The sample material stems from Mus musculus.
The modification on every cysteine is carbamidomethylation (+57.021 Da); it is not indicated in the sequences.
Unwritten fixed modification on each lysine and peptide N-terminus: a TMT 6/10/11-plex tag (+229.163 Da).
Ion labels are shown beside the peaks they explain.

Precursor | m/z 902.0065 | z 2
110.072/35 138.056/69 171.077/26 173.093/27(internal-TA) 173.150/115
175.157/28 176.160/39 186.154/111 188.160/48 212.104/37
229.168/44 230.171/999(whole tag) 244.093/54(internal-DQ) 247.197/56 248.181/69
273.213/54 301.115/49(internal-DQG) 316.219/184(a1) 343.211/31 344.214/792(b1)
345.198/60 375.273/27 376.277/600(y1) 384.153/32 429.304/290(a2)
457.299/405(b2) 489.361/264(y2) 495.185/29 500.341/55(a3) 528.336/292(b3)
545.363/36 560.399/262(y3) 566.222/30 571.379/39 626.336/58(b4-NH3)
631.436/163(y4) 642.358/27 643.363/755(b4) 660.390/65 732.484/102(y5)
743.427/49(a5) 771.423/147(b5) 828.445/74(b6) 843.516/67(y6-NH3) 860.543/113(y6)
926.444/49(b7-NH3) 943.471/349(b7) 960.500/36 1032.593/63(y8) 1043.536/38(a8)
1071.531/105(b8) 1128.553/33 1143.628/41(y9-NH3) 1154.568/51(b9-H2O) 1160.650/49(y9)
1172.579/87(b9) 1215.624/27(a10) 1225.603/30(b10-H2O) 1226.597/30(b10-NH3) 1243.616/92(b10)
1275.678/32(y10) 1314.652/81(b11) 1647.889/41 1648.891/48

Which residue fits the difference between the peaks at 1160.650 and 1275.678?
A residue mass of 115.027, that of aspartate (D), matches the observed gap of 115.028.

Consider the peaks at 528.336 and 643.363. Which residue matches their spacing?
gap=115.027; residue=aspartate (D); residue mass=115.027

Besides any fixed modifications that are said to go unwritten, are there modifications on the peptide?
Yes, it carries deamidation on N7.

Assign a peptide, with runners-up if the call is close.
NLADQGN(+0.98)QTAAIK
Certainty: 99%

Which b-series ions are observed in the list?
b1, b2, b3, b4, b5, b6, b7, b8, b9, b10 and b11.

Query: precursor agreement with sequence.
theoretical_mz=902.0043; error=+2.5 ppm.

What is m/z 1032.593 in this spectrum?
For m/z 1032.593, the assignment is y8: the last 8 residues (GNQTAAIK), charge 1+.